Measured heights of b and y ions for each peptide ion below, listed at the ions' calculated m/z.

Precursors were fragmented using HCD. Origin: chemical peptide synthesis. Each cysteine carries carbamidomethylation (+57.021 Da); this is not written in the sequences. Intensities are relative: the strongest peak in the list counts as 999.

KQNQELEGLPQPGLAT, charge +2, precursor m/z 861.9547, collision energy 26
458.261 | 999 (y_5)
1040.537 | 609 (b_9)
1265.648 | 440 (b_11)
683.372 | 370 (y_7)
710.365 | 100 (b_13^2+)
766.907 | 100 (b_14^2+)
870.432 | 100 (b_7)
741.389 | 60 (b_6)
802.426 | 60 (b_15^2+)
633.328 | 40 (b_11^2+)
927.453 | 40 (b_8)
628.305 | 30 (b_5)
1137.590 | 30 (b_10)
499.262 | 20 (b_4)
681.854 | 20 (b_12^2+)
796.456 | 20 (y_8)
982.520 | 20 (y_10)
191.103 | 10 (y_2)
520.772 | 10 (b_9^2+)
586.320 | 10 (y_6)
1419.723 | 10 (b_13)

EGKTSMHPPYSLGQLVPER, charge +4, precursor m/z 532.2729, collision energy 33
401.214 | 999 (y_3)
500.283 | 280 (y_4)
175.119 | 240 (y_1)
613.367 | 230 (y_5)
757.359 | 150 (b_14^2+)
693.330 | 140 (b_13^2+)
608.277 | 130 (b_11^2+)
771.345 | 110 (b_7)
201.111 | 80 (y_3^2+)
664.819 | 70 (b_12^2+)
187.071 | 20 (b_2)
250.645 | 20 (y_4^2+)
304.162 | 20 (y_2)
564.761 | 20 (b_10^2+)
651.324 | 20 (b_18^3+)
798.447 | 20 (y_7)
813.901 | 20 (b_15^2+)
1385.652 | 20 (b_13)

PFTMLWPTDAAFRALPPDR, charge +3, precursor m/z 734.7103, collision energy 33
713.875 | 999 (y_13^2+)
806.915 | 889 (y_14^2+)
979.501 | 559 (y_17^2+)
863.457 | 440 (y_15^2+)
557.312 | 370 (y_10^2+)
346.176 | 330 (b_3)
175.119 | 280 (y_1)
928.977 | 270 (y_16^2+)
245.128 | 250 (b_2)
1053.036 | 140 (y_18^2+)
477.217 | 130 (b_4)
590.301 | 110 (b_5)
484.251 | 90 (y_4)
776.380 | 30 (b_6)
290.146 | 20 (y_2)
665.349 | 20 (y_12^2+)

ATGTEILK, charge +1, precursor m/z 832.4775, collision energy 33
460.204 | 999 (b_5)
573.288 | 544 (b_6)
373.281 | 533 (y_3)
260.197 | 488 (y_2)
331.161 | 278 (b_4)
660.393 | 278 (y_6)
147.113 | 255 (y_1)
502.324 | 222 (y_4)
173.092 | 144 (b_2)
686.372 | 133 (b_7)
603.371 | 89 (y_5)
761.440 | 78 (y_7)
230.114 | 33 (b_3)

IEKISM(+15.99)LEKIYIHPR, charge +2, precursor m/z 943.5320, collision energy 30
272.172 | 999 (y_2)
409.231 | 979 (y_3)
822.469 | 929 (y_13^2+)
685.378 | 879 (y_5)
484.313 | 829 (b_4)
1055.600 | 579 (y_8)
798.462 | 569 (y_6)
1402.751 | 569 (y_11)
371.229 | 500 (b_3)
175.119 | 460 (y_1)
926.557 | 460 (y_7)
1168.684 | 440 (y_9)
758.421 | 360 (y_12^2+)
1477.833 | 290 (b_12)
522.315 | 210 (y_4)

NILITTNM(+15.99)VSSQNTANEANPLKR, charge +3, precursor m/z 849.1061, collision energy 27
1046.508 | 999 (y_19^2+)
1103.050 | 602 (y_20^2+)
1159.592 | 555 (y_21^2+)
341.218 | 507 (b_3)
228.134 | 476 (b_2)
995.984 | 301 (y_18^2+)
945.460 | 206 (y_17^2+)
765.387 | 159 (y_14^2+)
454.302 | 95 (b_4)
175.119 | 79 (y_1)
814.921 | 79 (y_15^2+)
888.439 | 79 (y_16^2+)
513.351 | 48 (y_4)
941.516 | 48 (y_8)
1529.767 | 48 (y_14)
555.350 | 32 (b_5)
627.394 | 32 (y_5)
721.871 | 32 (y_13^2+)
1227.644 | 32 (y_11)
1012.553 | 16 (y_9)
1355.703 | 16 (y_12)

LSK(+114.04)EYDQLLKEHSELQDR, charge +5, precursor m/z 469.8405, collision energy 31
627.826 | 999 (y_10^2+)
571.283 | 689 (y_9^2+)
531.289 | 669 (y_4)
684.367 | 589 (y_11^2+)
747.363 | 569 (y_6)
175.119 | 430 (y_1)
418.204 | 430 (y_3)
660.331 | 370 (y_5)
634.978 | 340 (y_15^3+)
591.964 | 330 (y_14^3+)
805.910 | 300 (y_13^2+)
884.422 | 240 (y_7)
537.609 | 230 (y_13^3+)
201.123 | 220 (b_2)
442.715 | 210 (y_7^2+)
1013.465 | 180 (y_8)
507.236 | 170 (y_8^2+)
290.146 | 150 (y_2)
951.963 | 130 (y_15^2+)
887.442 | 120 (y_14^2+)
499.267 | 90 (y_12^3+)
489.730 | 80 (b_7^2+)
487.924 | 70 (b_11^3+)
1141.560 | 70 (y_9)
418.886 | 60 (y_10^3+)
374.185 | 50 (y_6^2+)
724.359 | 50 (b_17^3+)
266.148 | 40 (y_4^2+)
456.581 | 40 (y_11^3+)
731.383 | 40 (b_11^2+)
222.134 | 30 (b_3^2+)

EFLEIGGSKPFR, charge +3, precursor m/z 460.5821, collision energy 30
431.251 | 999 (y_8^2+)
374.709 | 979 (y_7^2+)
748.410 | 649 (y_7)
495.772 | 639 (y_9^2+)
419.240 | 460 (y_3)
552.314 | 380 (y_10^2+)
861.494 | 180 (y_8)
346.198 | 110 (y_6^2+)
691.389 | 110 (y_6)
175.119 | 70 (y_1)
277.118 | 60 (b_2)
547.335 | 60 (y_4)
634.367 | 60 (y_5)
990.537 | 30 (y_9)
210.124 | 20 (y_3^2+)
274.171 | 20 (y_4^2+)
317.687 | 20 (y_5^2+)
322.187 | 20 (y_2)
390.202 | 20 (b_3)
625.848 | 20 (y_11^2+)

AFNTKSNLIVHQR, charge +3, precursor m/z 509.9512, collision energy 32
539.305 | 999 (y_4)
440.236 | 571 (y_3)
655.370 | 380 (y_11^2+)
652.389 | 285 (y_5)
598.349 | 238 (y_10^2+)
876.457 | 238 (b_8)
966.548 | 238 (y_8)
175.119 | 190 (y_1)
303.178 | 190 (y_2)
219.113 | 143 (b_2)
220.622 | 143 (y_3^2+)
547.825 | 143 (y_9^2+)
763.373 | 143 (b_7)
270.156 | 95 (y_4^2+)
483.778 | 95 (y_8^2+)
879.516 | 95 (y_7)
728.905 | 48 (y_12^2+)

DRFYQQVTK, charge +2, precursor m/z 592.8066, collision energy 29
535.293 | 999 (y_8^2+)
248.160 | 819 (y_2)
937.453 | 579 (b_7)
838.384 | 549 (b_6)
147.113 | 420 (y_1)
519.754 | 310 (b_8^2+)
710.326 | 310 (b_5)
419.696 | 270 (b_6^2+)
1038.500 | 260 (b_8)
355.666 | 220 (b_5^2+)
582.267 | 180 (b_4)
347.229 | 150 (y_3)
469.230 | 80 (b_7^2+)
475.287 | 80 (y_4)
913.478 | 80 (y_7)
272.135 | 70 (b_2)
603.346 | 50 (y_5)
419.204 | 40 (b_3)
766.409 | 40 (y_6)

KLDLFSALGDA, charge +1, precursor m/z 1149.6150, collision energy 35
775.435 | 999 (b_7)
888.519 | 869 (b_8)
617.366 | 669 (b_5)
357.213 | 529 (b_3)
470.297 | 480 (b_4)
704.398 | 420 (b_6)
1060.567 | 380 (b_10)
945.540 | 180 (b_9)
242.186 | 110 (b_2)
375.187 | 110 (y_4)
446.225 | 60 (y_5)
262.103 | 50 (y_3)
533.257 | 50 (y_6)
680.325 | 50 (y_7)
205.082 | 40 (y_2)
793.409 | 30 (y_8)

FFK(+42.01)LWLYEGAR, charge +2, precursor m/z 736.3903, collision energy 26
894.447 | 999 (y_7)
465.250 | 899 (b_3)
1007.531 | 839 (y_8)
708.367 | 450 (y_6)
1177.636 | 380 (y_9)
595.283 | 320 (y_5)
589.322 | 200 (y_9^2+)
578.334 | 180 (b_4)
432.220 | 100 (y_4)
295.144 | 90 (b_2)
303.178 | 90 (y_3)
764.413 | 90 (b_5)
662.856 | 80 (y_10^2+)
175.119 | 30 (y_1)